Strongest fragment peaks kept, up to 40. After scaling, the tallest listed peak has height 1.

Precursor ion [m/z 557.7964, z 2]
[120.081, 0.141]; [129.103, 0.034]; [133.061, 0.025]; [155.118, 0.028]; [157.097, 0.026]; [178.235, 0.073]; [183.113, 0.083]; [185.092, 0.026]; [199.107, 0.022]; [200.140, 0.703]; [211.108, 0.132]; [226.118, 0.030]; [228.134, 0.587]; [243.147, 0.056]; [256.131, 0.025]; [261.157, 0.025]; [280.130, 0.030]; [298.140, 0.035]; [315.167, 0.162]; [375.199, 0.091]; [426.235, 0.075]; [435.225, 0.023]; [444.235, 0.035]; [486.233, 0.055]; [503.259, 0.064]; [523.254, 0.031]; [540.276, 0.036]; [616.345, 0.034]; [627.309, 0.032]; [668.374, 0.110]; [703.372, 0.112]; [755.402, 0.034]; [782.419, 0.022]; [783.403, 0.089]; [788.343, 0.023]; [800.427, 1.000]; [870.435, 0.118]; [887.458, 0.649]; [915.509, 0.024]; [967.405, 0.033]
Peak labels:
m/z 133.061: y1 +N
m/z 261.157: y2 +K
m/z 375.199: y3 +N
m/z 503.259: y4 +Q
m/z 616.345: y5 +L
m/z 703.372: y6 +S
m/z 800.427: y7 +P
m/z 887.458: y8 +S
m/z 444.235: y8²⁺
m/z 228.134: b2 +NL
m/z 315.167: b3 +S
m/z 243.147: y2-H2O
m/z 486.233: y4-NH3
m/z 782.419: y7-H2O
m/z 783.403: y7-NH3
m/z 870.435: y8-NH3
m/z 435.225: y8-H2O²⁺
m/z 211.108: b2-NH3
m/z 298.140: b3-NH3
m/z 200.140: a2
m/z 157.097: internal SP-CO
m/z 185.092: internal SP
m/z 426.235: internal PSLQ
m/z 540.276: internal PSLQN
m/z 668.374: internal PSLQNK
Candidate: NLSPSLQNKN - 0.99
Molecular formula: C46H79N15O17
Precursor error: +0.4 ppm
Bonds covered: 8 of 9
Protein match: Small integral membrane protein 12-A (LOC113498679, A0A7E5W1T7)
Protein positions: 79-88
Protein's organism: Trichoplusia ni
Observed mass: 1113.578 Da
Residues whose order the peaks leave open: N1-L2

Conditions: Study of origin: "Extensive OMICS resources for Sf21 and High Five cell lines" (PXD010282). The study's record names Spodoptera frugiperda and Trichoplusia ni. Sample conditions: strain: High Five; material: cells; extract: tryptic peptides, high pH reversed-phase prefractionated; method: MaxQuant Andromeda peak list, HCD FTMS. The proteins underwent trypsin digestion. The software merged each recognised isotope cluster into one peak at charge 1.